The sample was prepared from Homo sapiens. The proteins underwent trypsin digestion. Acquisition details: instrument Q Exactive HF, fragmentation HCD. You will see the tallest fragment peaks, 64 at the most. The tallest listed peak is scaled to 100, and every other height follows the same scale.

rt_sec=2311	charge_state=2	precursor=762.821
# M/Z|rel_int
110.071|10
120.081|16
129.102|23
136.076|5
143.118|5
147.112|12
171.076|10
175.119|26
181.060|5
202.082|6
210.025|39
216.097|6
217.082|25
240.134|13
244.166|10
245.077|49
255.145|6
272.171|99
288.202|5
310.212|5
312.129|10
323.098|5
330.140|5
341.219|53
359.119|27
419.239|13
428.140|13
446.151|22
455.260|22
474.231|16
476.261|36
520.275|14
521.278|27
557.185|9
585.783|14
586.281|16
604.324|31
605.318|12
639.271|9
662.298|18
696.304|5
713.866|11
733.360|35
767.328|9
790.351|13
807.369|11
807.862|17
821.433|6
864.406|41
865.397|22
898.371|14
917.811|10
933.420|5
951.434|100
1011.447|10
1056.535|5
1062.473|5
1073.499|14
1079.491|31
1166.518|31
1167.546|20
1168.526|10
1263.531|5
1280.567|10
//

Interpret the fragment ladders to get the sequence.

Taking the precursor at m/z 762.821 with its charge of 2+, we get a neutral mass of 1523.627 Da.

y ions read from the C-terminal end; the starting point is water plus a proton (19.018):
y1 175.119: +156.101 = R
y2 272.171: +97.052 = P
y3 419.239: +147.068 = F
y4 476.261: +57.022 = G
y5 604.324: +128.063 = Q
y6 733.360: +129.036 = E
y7 864.406: +131.046 = M
y8 951.434: +87.028 = S
y9 1079.491: +128.057 = Q
y10 1166.518: +87.027 = S
y11 1280.567: +114.049 = N
Gap from the last y ion to MH+: 244.07 = a gap that fits D + E (order open)

Reading the b ions from the N-terminus, with a proton (1.007) as the start:
b2 245.077: +244.070 = a gap that fits D + E, or M(+15.99) + P (order open)
b3 359.119: +114.042 = N
b4 446.151: +87.032 = S

That gives [244.070]NSQSMEQGFPR; these steps do not settle the rest.

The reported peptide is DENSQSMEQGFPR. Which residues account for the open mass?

DE weighs 244.070, for the gap of 244.070.
Whole peptide: calculated 1523.631 Da, measured 1523.627.

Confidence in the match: firm, 99%
Fragment matches: immonium F 120.081, y(1) 175.119, internal-NS 202.082, internal-SQ 216.097, a(2) 217.082, b(2) 245.077, y(2)-NH3 255.145, y(2) 272.171, internal-NSQ-H2O 312.129, internal-NSQ 330.140, b(3) 359.119, y(3) 419.239, b(4)-H2O 428.140, b(4) 446.151, y(4) 476.261, b(5)-NH3 557.185, y(5) 604.324, y(12)-H2O^2 696.304, y(6) 733.360, y(7) 864.406, y(8)-H2O 933.420, y(8) 951.434, y(9)-NH3 1062.473, y(9) 1079.491, y(10) 1166.518, y(11)-NH3 1263.531, y(11) 1280.567